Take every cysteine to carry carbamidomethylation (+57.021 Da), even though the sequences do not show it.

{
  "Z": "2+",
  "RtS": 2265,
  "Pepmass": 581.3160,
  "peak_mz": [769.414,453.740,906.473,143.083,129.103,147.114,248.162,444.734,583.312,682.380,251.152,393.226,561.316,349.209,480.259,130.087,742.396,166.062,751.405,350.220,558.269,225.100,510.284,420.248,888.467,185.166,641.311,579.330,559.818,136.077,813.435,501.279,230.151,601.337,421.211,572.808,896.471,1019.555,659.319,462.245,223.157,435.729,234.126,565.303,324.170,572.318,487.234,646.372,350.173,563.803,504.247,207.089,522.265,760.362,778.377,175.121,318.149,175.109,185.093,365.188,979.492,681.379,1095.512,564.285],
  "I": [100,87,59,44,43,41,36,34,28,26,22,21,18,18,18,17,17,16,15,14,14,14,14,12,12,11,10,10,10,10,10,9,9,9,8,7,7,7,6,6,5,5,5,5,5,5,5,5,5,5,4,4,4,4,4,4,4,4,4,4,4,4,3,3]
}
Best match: [+43.0058]-VIHSVYATTK
Confidence: highly likely
Mods: carbamylation on the N-terminus | Elemental formula: C52H84N14O16 | Theoretical neutral mass: 1160.6190 Da | Mass error: -1.3 ppm | Bond coverage: 9 of 9 | Precursor neutral mass: 1160.617 Da
Annotation: 129.103: y1-H2O | 130.087: y1-NH3 | 136.077: immonium Y | 143.083: b1 | 147.114: y1 | 207.089: int(HS-H2O) | 223.157: int(IH-CO) | 225.100: int(HS) | 230.151: y2-H2O | 248.162: y2 | 251.152: int(IH) | 324.170: int(HSV) | 349.209: y3 | 350.173: int(SVY) | 393.226: b3 | 420.248: y4 | 421.211: int(SVYA) | 444.734: y8-H2O^2+ | 453.740: y8^2+ | 462.245: b4-H2O | 480.259: b4 | 487.234: int(HSVY) | 501.279: y9-H2O^2+ | 510.284: y9^2+ | 561.316: b5-H2O | 565.303: y5-H2O | 572.318: parent-H2O^2+ | 572.808: parent-NH3^2+ | 579.330: b5 | 583.312: y5 | 682.380: y6 | 742.396: b6 | 751.405: y7-H2O | 769.414: y7 | 813.435: b7 | 888.467: y8-H2O | 896.471: b8-H2O | 906.473: y8 | 1019.555: y9

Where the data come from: Digestion enzyme: trypsin. Note that the data were acquired on Orbitrap Exploris 480 with HCD fragmentation.